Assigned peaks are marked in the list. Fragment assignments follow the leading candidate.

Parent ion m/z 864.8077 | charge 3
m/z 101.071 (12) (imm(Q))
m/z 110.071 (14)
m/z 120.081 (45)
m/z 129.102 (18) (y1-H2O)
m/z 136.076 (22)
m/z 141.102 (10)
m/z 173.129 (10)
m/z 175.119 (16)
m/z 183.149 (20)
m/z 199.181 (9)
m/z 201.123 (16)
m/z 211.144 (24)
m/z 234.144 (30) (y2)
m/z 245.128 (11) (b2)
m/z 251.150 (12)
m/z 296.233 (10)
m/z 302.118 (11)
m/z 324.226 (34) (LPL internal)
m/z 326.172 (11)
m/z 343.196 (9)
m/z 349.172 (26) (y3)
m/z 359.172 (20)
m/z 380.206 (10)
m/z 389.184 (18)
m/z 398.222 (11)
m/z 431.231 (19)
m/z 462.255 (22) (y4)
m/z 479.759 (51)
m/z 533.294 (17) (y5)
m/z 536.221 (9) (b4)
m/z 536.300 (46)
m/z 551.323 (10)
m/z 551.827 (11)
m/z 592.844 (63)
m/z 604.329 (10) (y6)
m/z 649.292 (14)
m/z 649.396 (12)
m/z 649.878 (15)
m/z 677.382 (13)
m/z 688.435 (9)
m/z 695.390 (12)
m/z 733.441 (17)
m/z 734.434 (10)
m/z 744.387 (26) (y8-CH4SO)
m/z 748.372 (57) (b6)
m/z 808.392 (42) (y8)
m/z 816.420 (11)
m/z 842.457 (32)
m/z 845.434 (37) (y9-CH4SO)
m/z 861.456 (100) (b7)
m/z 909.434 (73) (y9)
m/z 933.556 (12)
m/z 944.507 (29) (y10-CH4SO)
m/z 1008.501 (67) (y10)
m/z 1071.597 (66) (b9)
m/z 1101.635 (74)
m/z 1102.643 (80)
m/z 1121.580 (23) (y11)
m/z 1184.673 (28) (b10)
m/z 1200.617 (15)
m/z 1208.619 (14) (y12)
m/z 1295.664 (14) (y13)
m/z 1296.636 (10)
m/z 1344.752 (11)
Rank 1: MLQM(diox)LVLPLIISSLVTGM(ox)AALDSK [80%]; M(diox)LQMLVLPLIISSLVTGM(ox)AALDSK [10%]
The peaks do not settle the modification site.
From protein: Excitatory amino acid transporter 1 (Slc1a3, P56564)
Protein positions: 91-114
Species: Mus musculus

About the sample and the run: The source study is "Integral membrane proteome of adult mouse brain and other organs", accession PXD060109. organism=Mus musculus. The sample: genotype: wild type; material: forebrain; extract: integral membrane fraction (carbonate-extracted); time: adult. Proteolytic enzyme: trypsin.